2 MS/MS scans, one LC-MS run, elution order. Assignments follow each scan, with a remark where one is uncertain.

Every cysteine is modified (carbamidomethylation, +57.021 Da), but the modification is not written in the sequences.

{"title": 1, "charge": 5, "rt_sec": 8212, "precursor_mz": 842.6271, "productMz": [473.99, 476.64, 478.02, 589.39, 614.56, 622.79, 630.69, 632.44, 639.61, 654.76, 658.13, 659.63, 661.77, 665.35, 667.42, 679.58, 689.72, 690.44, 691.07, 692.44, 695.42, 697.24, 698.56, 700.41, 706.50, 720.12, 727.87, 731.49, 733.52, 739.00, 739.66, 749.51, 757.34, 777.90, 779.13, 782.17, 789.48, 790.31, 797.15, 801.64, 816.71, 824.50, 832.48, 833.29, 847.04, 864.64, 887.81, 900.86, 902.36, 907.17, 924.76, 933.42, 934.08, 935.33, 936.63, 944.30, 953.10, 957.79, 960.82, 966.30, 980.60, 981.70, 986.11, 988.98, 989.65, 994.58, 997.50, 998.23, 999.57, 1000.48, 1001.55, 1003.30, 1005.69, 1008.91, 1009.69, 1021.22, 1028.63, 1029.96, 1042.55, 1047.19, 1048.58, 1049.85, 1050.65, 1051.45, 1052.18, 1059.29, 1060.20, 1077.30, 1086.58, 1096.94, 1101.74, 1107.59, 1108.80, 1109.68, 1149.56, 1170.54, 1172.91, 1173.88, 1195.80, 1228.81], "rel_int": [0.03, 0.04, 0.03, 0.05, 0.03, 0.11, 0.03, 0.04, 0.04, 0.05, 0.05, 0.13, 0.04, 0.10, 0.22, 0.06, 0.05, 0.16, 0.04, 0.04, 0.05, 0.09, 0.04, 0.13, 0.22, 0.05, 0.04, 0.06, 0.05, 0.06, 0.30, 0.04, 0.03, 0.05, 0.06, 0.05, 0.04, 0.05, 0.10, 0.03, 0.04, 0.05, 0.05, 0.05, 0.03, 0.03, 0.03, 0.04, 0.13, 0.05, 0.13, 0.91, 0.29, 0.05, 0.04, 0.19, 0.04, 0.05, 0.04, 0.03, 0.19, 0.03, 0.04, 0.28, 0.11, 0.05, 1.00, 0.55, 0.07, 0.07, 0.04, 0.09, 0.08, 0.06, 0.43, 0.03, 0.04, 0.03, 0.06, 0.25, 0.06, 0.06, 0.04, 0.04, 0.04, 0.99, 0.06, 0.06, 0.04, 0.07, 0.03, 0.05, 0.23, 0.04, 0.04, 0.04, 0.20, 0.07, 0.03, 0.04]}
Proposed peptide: VTNSITHNISQNEDK(+8)ISQVVQWSNVAMEIADK(+8)WQNR(+10) - confident, 99%
Peak annotations:
* 690.44 = y11++
* 706.50 = b19+++
* 739.66 = b20+++
* 749.51 = y5
* 797.15 = y13++ or y20-H2O+++
* 902.36 = b16++
* 924.76 = y23+++
* 933.42 = y15++
* 944.30 = b25+++
* 980.60 = b9
* 981.70 = b9 iso1
* 997.50 = y16++
* 1005.69 = y25+++ or b27-H2O+++
* 1009.69 = b18++
* 1047.19 = y17++
* 1048.58 = y8
* 1059.29 = b19++
* 1108.80 = b20++
* 1172.91 = b21++

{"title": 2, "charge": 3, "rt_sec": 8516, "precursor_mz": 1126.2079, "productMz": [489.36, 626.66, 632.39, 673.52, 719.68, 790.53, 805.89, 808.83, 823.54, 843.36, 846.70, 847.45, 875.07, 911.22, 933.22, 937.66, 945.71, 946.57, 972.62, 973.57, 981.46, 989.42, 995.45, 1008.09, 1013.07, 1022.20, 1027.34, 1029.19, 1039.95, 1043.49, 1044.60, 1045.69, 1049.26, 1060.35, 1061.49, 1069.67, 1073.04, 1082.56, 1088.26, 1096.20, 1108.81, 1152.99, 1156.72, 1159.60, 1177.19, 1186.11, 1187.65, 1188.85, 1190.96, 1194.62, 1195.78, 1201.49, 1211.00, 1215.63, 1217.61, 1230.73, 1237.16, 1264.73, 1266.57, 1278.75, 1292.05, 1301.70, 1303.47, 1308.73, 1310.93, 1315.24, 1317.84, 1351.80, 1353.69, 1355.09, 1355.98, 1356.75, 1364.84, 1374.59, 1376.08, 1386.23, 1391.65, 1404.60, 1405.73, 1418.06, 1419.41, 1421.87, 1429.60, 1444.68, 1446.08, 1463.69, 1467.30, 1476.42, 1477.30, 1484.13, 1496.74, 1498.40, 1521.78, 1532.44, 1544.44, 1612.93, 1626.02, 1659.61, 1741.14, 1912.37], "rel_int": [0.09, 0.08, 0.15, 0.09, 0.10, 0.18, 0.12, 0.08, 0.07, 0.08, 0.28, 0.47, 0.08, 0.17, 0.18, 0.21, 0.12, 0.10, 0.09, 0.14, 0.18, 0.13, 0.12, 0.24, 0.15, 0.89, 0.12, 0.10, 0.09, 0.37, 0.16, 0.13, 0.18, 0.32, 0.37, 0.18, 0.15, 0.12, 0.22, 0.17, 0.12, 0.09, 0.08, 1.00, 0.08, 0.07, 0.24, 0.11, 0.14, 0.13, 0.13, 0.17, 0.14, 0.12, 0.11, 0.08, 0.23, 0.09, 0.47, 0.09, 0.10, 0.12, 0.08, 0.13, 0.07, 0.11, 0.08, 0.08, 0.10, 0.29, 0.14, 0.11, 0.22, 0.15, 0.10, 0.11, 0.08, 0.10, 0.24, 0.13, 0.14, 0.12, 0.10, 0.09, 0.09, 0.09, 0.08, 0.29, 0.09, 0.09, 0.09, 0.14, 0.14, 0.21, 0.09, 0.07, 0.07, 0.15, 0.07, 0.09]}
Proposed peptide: GQQINEGDFAPDFTVLDNDLNQVTLADYAGK(+8) - likely, 80%
Peak annotations:
* 632.39 = y6
* 945.71 = y9
* 981.46 = b18++
* 989.42 = b9
* 1043.49 = b10-NH3
* 1044.60 = b10-NH3 iso1
* 1060.35 = b10
* 1187.65 = y11
* 1188.85 = y11 iso1
* 1194.62 = y22++
* 1266.57 = b23++
* 1532.44 = y28++

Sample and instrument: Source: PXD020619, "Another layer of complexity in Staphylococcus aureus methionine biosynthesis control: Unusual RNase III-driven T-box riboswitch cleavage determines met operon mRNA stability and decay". Source species: Staphylococcus aureus subsp. aureus str. Newman. Proteins were proteolysed with trypsin. Fragment ions were generated by CID. Fragment masses are of low resolution, good to about 0.5 m/z.